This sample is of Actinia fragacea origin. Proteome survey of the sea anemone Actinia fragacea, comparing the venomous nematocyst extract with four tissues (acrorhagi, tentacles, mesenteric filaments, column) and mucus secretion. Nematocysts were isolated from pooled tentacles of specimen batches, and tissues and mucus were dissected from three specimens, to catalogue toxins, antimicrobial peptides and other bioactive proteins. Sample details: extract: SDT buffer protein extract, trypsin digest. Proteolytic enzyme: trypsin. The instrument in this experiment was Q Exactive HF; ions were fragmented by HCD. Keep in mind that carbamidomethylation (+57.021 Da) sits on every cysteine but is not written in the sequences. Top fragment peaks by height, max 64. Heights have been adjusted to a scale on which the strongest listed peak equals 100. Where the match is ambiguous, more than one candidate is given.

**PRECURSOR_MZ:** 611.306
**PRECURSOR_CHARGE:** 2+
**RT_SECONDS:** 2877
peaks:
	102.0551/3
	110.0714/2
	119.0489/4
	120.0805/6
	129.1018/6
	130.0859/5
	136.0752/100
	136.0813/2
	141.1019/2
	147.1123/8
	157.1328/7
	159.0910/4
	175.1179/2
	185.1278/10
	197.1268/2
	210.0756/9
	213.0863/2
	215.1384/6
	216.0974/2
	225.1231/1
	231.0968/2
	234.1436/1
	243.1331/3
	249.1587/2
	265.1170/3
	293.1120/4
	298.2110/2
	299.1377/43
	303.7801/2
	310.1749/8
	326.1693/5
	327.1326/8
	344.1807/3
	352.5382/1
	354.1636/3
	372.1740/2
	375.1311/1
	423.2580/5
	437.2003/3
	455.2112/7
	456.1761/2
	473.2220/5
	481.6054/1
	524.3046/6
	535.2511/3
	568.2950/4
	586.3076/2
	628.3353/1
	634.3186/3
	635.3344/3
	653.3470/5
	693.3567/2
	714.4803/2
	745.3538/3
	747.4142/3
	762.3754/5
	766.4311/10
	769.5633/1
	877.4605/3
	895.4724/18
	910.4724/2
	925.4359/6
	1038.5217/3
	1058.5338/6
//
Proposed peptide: YYEIETLYK (99%)
Modified residues: none
Formula: C59H84N10O18
Matched intensity: 72%
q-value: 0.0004
Protein: Major antigen-like (LOC116302485, A0A6P8ILG1)
Observed mass: 1220.597 Da
Order not shown by the fragments: none
Labelled peaks:
147.1123  y1
310.1749  y2
423.2580  y3
524.3046  y4
653.3470  y5
766.4311  y6
895.4724  y7
1058.5338  y8
327.1326  b2
456.1761  b3
129.1018  y1-H2O
130.0859  y1-NH3
635.3344  y5-H2O
877.4605  y7-H2O
299.1377  a2
197.1268  internal TL-H2O
213.0863  internal ET-H2O
215.1384  internal TL
225.1231  internal EI-H2O
231.0968  internal ET
243.1331  internal EI
265.1170  internal YE-CO
293.1120  internal YE
326.1693  internal IET-H2O
344.1807  internal IET
354.1636  internal EIE-H2O
372.1740  internal EIE
473.2220  internal EIET
102.0551  imm. E
136.0752  imm. Y